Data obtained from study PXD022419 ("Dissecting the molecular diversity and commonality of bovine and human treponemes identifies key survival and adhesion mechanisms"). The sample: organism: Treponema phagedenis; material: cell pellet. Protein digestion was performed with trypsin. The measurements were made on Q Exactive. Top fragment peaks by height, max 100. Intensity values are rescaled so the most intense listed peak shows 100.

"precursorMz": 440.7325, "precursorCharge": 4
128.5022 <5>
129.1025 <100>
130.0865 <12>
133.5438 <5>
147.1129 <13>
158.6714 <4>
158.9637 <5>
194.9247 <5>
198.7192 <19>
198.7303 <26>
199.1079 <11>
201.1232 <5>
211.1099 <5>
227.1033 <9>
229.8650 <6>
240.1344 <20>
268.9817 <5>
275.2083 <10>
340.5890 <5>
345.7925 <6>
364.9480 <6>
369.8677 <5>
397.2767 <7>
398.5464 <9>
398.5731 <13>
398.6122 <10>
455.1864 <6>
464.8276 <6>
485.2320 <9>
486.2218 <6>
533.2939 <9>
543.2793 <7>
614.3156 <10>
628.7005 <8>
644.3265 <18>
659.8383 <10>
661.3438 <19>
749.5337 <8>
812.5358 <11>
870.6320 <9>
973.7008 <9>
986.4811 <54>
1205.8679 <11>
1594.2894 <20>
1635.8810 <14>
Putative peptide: KPESTAKEDIQEEKK (confidence 99%)
PTMs: none | Theoretical neutral mass: 1758.9000 Da | Precursor error: +0.5 ppm | Intensity explained: 44% | Bonds covered: 6 of 14 | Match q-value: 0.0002 | Protein: Tetratricopeptide repeat protein (FUT82_13950, A0A0B7GUY7)
Marked peaks:
147.1129 y1
275.2083 y2
533.2939 y4
543.2793 b5
614.3156 b6
986.4811 b9
129.1025 y1-H2O
130.0865 y1-NH3
644.3265 y5-NH3
485.2320 b9-NH3++
486.2218 EDIQ internal